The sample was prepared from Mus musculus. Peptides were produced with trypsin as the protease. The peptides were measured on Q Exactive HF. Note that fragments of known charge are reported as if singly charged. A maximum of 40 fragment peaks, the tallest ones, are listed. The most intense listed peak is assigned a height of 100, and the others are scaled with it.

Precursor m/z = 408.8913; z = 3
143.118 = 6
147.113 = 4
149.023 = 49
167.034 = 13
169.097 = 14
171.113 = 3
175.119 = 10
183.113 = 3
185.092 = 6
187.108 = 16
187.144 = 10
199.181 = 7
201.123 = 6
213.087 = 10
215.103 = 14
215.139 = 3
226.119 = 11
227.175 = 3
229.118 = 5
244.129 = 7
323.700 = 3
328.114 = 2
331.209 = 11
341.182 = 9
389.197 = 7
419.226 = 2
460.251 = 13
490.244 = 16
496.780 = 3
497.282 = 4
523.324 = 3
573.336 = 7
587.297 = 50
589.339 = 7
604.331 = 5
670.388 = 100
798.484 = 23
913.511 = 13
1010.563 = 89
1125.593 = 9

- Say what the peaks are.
  y1 (175.119), y3 (331.209), y4 (460.251), y5 (573.336), y6 (670.388), y7 (798.484), y8 (913.511), y9 (1010.563), y10 (1125.593), b2 (215.103), y9-H2O++ (496.780), a2 (187.108), internal DP-CO (185.092), internal DP (213.087), internal DK (244.129), internal DPD (328.114), internal PDK (341.182)

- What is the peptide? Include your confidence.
  VDPDKPLEGVR, confident, 99%

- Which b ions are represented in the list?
  b2.

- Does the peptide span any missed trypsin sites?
  None.

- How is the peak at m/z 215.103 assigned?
  The peak at m/z 215.103 is the ion b2, which here means the first 2 residues (VD), charge 1+.

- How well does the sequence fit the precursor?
  theoretical_mz=408.8909; error=+0.9 ppm.